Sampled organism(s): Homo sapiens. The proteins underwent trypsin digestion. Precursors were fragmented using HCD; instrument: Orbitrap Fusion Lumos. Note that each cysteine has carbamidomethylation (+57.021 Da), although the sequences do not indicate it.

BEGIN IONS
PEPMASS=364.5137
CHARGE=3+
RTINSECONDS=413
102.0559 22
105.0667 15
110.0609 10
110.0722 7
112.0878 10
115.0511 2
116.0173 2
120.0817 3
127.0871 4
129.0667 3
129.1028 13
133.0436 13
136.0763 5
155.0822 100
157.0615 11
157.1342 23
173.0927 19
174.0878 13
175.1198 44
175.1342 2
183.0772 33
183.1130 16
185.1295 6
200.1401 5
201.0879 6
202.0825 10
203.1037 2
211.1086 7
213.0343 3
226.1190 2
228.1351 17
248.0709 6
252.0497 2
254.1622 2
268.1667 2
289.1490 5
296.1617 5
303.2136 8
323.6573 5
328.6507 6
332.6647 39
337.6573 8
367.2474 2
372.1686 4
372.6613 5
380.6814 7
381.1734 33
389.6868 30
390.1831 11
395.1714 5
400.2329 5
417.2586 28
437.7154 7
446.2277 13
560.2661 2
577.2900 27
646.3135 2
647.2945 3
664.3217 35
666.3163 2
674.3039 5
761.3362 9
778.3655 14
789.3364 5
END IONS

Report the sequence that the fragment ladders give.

Precursor m/z 364.5137, charge 3+, neutral mass 1090.519 Da.

y series, reading in from the C-terminus, initial value water plus a proton (19.018):
y1 175.1198: +156.1020 = R
y2 303.2136: +128.0938 = K
y3 417.2586: +114.0450 = N
y4 577.2900: +160.0314 = C(+57.02)
y5 664.3217: +87.0317 = S
y6 778.3655: +114.0438 = N
Beyond the last y ion, up to the whole peptide (MH+): 313.16 = residues left unassigned

Reading, N- to C-terminus: [gap 313.16]NSCNKR (unresolved stretches are given as masses).

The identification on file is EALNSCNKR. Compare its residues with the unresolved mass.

- EAL: calculated 313.164, observed 313.16
Its calculated mass is 1090.519 Da, and the precursor gives 1090.519.

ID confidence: firm, 99%
Labelled peaks: 102.0559 = a(1) | 112.0878 = Imm-R-NH3 | 133.0436 = Imm-C(cam) | 157.1342 = internal-AL-CO | 173.0927 = a(2) | 174.0878 = internal-NS-CO | 175.1198 = y(1) | 183.0772 = b(2)-H2O | 185.1295 = internal-AL | 200.1401 = internal-LN-CO | 201.0879 = b(2) | 202.0825 = internal-NS | 228.1351 = internal-LN | 248.0709 = internal-SC | 289.1490 = y(4)^2 | 296.1617 = b(3)-H2O | 303.2136 = y(2) | 323.6573 = y(5)-H2O^2 | 332.6647 = y(5)^2 | 380.6814 = y(6)-H2O^2 | 381.1734 = y(6)-NH3^2 | 389.6868 = y(6)^2 | 400.2329 = y(3)-NH3 | 417.2586 = y(3) | 437.7154 = y(7)-NH3^2 | 446.2277 = y(7)^2 | 560.2661 = y(4)-NH3 | 577.2900 = y(4) | 646.3135 = y(5)-H2O | 647.2945 = y(5)-NH3 | 664.3217 = y(5) | 761.3362 = y(6)-NH3 | 778.3655 = y(6)